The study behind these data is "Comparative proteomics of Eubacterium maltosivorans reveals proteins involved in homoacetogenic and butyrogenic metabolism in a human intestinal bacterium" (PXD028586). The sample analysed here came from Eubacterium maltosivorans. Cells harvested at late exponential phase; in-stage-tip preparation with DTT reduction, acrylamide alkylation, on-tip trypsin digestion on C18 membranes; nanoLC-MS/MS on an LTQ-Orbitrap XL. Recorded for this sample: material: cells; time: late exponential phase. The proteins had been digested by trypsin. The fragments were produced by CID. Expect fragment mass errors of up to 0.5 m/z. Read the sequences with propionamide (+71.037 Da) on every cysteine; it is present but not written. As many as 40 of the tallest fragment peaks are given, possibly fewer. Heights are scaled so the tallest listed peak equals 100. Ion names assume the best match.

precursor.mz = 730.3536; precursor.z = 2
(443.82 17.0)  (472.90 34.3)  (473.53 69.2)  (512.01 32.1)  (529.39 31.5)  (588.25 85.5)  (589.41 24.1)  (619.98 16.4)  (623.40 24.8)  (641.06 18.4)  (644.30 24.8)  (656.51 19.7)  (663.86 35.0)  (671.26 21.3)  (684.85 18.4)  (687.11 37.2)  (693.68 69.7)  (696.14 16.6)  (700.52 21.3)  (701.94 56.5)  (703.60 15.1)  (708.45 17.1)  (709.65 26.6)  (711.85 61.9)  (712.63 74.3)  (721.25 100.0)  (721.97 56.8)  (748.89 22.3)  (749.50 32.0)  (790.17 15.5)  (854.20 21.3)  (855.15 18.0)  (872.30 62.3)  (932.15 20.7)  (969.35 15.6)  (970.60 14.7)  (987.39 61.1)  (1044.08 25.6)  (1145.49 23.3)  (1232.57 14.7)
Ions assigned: 472.90 (y4) | 588.25 (y5 +D) | 687.11 (y6 +V) | 1145.49 (y10) | 1232.57 (y11 +S) | 529.39 (b5) | 644.30 (b6 +D) | 872.30 (b8 +EV) | 987.39 (b9 +D) | 969.35 (b9-18) | 721.25 (precursor-18^2) | 589.41 (y5 M+1)
Candidate sequences:
1. INSTLDEVDPDNK	0.99
Modifications: none
Calculated mass: 1458.6838 Da
Mass error: +6.0 ppm
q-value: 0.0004
Source protein: Zinc ABC transporter substrate-binding protein (CPZ25_015310, A0A4P9CAK8)
Species: Eubacterium maltosivorans
Precursor neutral mass: 1458.693 Da
Order not fixed by the main ion series: I1-N2, T4-L5, P10-K13